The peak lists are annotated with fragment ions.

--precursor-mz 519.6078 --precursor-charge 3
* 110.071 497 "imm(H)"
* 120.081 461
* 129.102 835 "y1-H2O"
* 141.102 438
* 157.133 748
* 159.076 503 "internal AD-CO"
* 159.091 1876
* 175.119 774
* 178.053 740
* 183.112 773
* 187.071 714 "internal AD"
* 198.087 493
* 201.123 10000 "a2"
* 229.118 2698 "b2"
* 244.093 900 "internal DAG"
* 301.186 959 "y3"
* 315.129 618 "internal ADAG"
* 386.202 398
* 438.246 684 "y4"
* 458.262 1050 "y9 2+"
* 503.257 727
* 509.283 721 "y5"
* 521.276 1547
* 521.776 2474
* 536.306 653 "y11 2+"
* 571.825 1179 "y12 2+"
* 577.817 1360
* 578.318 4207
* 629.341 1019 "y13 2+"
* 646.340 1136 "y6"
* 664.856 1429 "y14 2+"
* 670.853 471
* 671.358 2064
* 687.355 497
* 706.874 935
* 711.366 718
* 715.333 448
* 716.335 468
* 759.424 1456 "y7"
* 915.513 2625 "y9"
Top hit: DLADAGVGVLHAHGPK - fairly high
Modified residues: none
Chemical formula: C68H109N21O21
Precursor mass error: -5.8 ppm
Intensity explained: 57%
Bonds covered: 10 of 15
Protein's organism: Amycolatopsis mediterranei
Neutral mass: 1555.802 Da
Residues the ladder does not order: D1-L2, G6-V7, G8-V9, G14-K16

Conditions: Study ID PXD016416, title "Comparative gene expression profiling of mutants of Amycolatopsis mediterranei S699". Sample: Amycolatopsis mediterranei S699. The sample: material: cells. The proteins had been digested by trypsin. Measured on Q Exactive.